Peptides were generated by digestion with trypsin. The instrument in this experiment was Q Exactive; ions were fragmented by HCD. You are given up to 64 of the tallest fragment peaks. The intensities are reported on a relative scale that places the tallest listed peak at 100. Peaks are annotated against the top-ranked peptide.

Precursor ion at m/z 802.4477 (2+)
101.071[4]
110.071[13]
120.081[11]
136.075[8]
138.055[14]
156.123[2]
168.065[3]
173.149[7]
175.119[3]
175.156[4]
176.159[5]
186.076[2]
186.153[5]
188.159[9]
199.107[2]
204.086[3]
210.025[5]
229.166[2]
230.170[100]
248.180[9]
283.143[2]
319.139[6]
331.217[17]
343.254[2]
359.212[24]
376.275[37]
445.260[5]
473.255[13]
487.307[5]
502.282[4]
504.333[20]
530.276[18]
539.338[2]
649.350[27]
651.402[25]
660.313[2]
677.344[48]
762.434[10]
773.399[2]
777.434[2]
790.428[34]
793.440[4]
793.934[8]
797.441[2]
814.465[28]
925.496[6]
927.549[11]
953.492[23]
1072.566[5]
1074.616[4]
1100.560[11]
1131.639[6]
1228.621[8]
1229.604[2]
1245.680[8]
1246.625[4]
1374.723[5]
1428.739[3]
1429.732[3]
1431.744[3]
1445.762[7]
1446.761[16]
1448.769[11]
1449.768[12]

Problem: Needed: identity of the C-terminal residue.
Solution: It is lysine (K).

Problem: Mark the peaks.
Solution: y1 (376.275), y2 (504.333), y3 (651.402), y4 (814.465), y5 (927.549), y6 (1074.616), y7 (1131.639), y8 (1245.680), b1 (359.212), b2 (473.255), b3 (530.276), b4 (677.344), b5 (790.428), b6 (953.492), b7 (1100.560), b8 (1228.621), y2-NH3 (487.307), y4-NH3 (797.441), b4-NH3 (660.313), b5-NH3 (773.399), a1 (331.217), a2 (445.260), a3 (502.282), a4 (649.350), a5 (762.434), a6 (925.496), a7 (1072.566), precursor-H2O++ (793.440), precursor-NH3++ (793.934), int NGF (319.139), imm. Q (101.071), imm. F (120.081), imm. Y (136.075), tag ion (230.170)

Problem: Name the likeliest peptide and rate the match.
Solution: [+229.1629]-ENGFIYFQK[+229.1629]
Reliability: almost certain
Other candidates: none in contention

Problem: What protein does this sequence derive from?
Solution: BRO1 domain-containing protein BROX (Brox, Q8K2Q7), residues 326 to 334.

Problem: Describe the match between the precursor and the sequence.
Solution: The m/z calculates to 802.4479, so the error is -0.2 ppm.